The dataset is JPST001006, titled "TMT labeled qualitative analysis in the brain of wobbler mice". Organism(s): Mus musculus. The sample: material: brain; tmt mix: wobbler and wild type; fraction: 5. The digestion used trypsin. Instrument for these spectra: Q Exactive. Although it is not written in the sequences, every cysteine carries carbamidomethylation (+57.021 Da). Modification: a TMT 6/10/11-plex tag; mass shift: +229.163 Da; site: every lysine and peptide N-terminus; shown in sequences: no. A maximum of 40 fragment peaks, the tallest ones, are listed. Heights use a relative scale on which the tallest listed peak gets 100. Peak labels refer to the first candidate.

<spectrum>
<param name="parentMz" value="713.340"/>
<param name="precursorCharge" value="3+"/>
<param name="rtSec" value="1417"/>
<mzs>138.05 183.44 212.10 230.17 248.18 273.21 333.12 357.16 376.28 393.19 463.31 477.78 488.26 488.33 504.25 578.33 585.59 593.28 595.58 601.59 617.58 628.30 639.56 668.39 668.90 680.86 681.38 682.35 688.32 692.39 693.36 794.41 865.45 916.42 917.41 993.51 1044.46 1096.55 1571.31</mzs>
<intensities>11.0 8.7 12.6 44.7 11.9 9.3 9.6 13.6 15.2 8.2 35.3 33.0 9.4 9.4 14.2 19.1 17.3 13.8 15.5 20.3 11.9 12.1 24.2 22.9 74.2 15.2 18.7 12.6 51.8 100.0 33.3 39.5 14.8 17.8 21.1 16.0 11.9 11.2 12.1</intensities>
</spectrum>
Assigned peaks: [(376.28, "y1"), (463.31, "y2"), (578.33, "y3"), (693.36, "y4"), (794.41, "y5"), (865.45, "y6"), (993.51, "y8"), (504.25, "b2"), (688.32, "b4"), (916.42, "b6"), (1044.46, "b7"), (488.26, "y8-H2O++"), (357.16, "int(PMQ)"), (230.17, "whole tag")]
Peptide: NCPSPMQTGAATDDSK (0.90)
Elemental formula: C81[13C]8H146N22[15N]2O32S2 | Explained intensity: 39% | Backbone bonds with an ion: 11 of 15 | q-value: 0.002 | From protein: ELAV-like protein 4 (Elavl4, Q61701) | Organism: Mus musculus | Measured neutral mass: 2136.998 Da | Residues whose order the peaks leave open: N1-C2, P3-S4, P5-M6, G9-A10